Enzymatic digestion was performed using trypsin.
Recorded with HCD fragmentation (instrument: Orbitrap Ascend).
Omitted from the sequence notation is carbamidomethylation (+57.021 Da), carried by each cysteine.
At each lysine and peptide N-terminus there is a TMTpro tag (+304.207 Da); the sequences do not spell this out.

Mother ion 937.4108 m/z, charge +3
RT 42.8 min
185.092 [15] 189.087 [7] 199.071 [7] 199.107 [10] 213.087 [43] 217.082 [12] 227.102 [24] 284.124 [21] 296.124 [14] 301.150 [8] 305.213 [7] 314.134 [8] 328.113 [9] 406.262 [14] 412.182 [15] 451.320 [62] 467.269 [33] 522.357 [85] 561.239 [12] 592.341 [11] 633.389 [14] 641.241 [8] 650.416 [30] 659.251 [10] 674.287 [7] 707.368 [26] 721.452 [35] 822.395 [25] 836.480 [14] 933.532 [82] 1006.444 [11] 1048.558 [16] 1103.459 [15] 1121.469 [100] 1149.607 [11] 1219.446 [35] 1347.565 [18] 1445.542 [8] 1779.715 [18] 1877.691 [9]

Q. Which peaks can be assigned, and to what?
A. 1121.469 -> b7-H3PO4; 522.357 -> y2; 933.532 -> y6; 451.320 -> y1; 213.087 -> internal DP; 1219.446 -> b7; 721.452 -> y4; 467.269 -> y6^2+; 650.416 -> y3; 707.368 -> b3; 822.395 -> b4; 227.102 -> internal PE; 284.124 -> internal PDA; 1779.715 -> b13-H3PO4; 1347.565 -> b9-H3PO4; 1048.558 -> y7; 412.182 -> internal PDAQ; 185.092 -> internal DP-CO; 406.262 -> b1; 836.480 -> y5; 633.389 -> y3-NH3; 296.124 -> internal PES-H2O; 217.082 -> internal ES; 1149.607 -> y8; 592.341 -> b2; 1006.444 -> b6-H3PO4; 659.251 -> internal PESETD; 199.107 -> internal PE-CO; 328.113 -> internal DPD; 1877.691 -> b13; 314.134 -> internal PES; 1445.542 -> b9; 189.087 -> internal ES-CO; 199.071 -> internal ES-H2O; 305.213 -> intact tag

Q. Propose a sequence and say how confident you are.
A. TWDDDS[Phospho]DPESETDPDAQAK, 99%

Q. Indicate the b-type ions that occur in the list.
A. b1, b2, b3, b4, b7, b9 and b13.

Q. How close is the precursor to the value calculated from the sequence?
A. The calculated m/z is 937.4106, so the error is +0.2 ppm.

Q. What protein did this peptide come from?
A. F-box/WD repeat-containing protein 9 (FBXW9, Q5XUX1), residues 13 to 31.

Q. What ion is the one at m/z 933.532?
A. m/z 933.532 is y6: the last 6 residues (PDAQAK), charge 1+.